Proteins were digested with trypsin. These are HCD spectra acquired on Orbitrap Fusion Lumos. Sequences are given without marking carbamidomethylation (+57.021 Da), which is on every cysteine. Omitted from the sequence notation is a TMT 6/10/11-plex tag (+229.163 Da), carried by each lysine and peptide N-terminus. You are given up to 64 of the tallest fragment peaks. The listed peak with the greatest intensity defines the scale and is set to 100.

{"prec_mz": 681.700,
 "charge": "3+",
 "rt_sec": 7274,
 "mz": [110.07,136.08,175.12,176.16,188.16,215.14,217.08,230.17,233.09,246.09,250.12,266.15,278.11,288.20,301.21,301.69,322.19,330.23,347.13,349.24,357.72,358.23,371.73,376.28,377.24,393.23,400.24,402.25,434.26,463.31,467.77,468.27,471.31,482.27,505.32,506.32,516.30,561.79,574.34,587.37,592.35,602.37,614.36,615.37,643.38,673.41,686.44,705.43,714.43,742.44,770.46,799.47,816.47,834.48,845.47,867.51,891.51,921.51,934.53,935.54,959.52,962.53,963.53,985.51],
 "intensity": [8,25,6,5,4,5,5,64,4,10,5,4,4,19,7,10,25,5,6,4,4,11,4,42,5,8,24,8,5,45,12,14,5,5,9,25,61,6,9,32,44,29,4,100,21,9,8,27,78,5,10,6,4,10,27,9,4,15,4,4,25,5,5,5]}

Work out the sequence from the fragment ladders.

The precursor's neutral mass is 2042.078 Da, given m/z 681.700 and charge 3+.

y-ion ladder, read starting at the C-terminus, from H2O plus a proton (19.018):
y1 376.28: +357.26 = K(+229.16)
y2 463.31: +87.03 = S
y3 592.35: +129.04 = E
y4 705.43: +113.08 = L/I
y5 834.48: +129.05 = E
y6 921.51: +87.03 = S
Gap between the last y ion and the whole peptide (MH+): 1121.58 = a gap (residues unknown)

Starting from a proton (1.007), the b series reads from the N-terminus:
b1 301.21: +300.20 = A with the terminal +229.16
b2 402.25: +101.04 = T
b3 516.30: +114.05 = N
b4 615.37: +99.07 = V
b5 714.43: +99.06 = V
b6 845.47: +131.04 = M
b7 959.52: +114.05 = N

Joining the ladders at b 959.52 and y 921.51: 163.06 = Y

Calculated mass 2042.076 Da; matched peptide ATNVVMNYSEIESK. The masses do not tell L from I, so that choice is not read from the ladders.

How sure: firm
Peak labels:
* 615.37 = b_4
* 714.43 = b_5
* 230.17 = whole tag
* 516.30 = b_3
* 463.31 = y_2
* 592.35 = y_3
* 376.28 = y_1
* 587.37 = a_4
* 845.47 = b_6
* 705.43 = y_4
* 959.52 = b_7
* 136.08 = imm. Y
* 921.51 = y_6
* 246.09 = internal MN
* 834.48 = y_5
* 574.34 = y_3-H2O
* 402.25 = b_2
* 686.44 = a_5
* 301.21 = b_1
* 217.08 = internal SE
* 250.12 = internal NY-CO
* 816.47 = y_5-H2O
* 278.11 = internal NY
Apparently also in the isolation window: YLHVGYIVPPAPEK, charge 3, m/z 681.07; its peaks: y_2 505.32, b_2 506.32, y_3 602.37, b_3 643.38, y_4 673.41, b_4 742.44, y_5 770.46, b_5 799.47, y_6 867.51, b_6 962.53